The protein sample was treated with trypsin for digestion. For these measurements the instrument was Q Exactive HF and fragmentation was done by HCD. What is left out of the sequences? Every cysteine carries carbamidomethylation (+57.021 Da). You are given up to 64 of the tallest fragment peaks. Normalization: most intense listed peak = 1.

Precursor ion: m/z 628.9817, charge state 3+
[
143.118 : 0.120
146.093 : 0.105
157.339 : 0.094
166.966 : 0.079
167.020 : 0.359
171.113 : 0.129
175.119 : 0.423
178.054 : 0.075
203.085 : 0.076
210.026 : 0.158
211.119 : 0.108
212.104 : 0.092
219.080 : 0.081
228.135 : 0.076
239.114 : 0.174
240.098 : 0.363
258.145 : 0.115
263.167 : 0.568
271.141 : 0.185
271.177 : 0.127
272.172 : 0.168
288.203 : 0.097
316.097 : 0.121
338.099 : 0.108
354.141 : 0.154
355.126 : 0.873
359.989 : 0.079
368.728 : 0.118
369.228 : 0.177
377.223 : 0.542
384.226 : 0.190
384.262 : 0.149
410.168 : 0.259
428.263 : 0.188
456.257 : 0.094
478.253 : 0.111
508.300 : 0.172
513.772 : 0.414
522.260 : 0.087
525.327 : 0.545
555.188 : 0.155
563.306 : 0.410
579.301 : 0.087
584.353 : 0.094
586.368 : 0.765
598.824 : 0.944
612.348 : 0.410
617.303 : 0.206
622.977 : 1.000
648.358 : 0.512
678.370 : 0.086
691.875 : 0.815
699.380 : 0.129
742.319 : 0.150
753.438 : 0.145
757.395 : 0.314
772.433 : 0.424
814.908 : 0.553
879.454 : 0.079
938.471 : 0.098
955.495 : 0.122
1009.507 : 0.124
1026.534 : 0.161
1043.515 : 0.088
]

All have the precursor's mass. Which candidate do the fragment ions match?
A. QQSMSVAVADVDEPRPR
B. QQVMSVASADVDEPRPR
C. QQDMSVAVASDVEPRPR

Candidate C. b and y ion matches: 5 for A, 5 for B and 16 for C.

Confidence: very strong, 99%
Marked peaks: 622.977 precursor-H2O 3+, 598.824 y11 2+, 355.126 b3-NH3, 691.875 y13 2+, 263.167 y4 2+, 814.908 y15 2+, 525.327 y4, 377.223 y6 2+, 648.358 y12 2+, 175.119 y1, 513.772 y9 2+, 563.306 y10 2+, 240.098 b2-NH3, 757.395 y14 2+, 239.114 b2-H2O, 508.300 y4-NH3, 272.172 y2, 1026.534 y9, 354.141 b3-H2O, 742.319 b7-H2O, 753.438 y6, 171.113 internal VA, 1009.507 y9-NH3, 955.495 y8, 143.118 internal VA-CO, 258.145 internal SVA, 478.253 y8 2+, 938.471 y8-NH3, 219.080 internal MS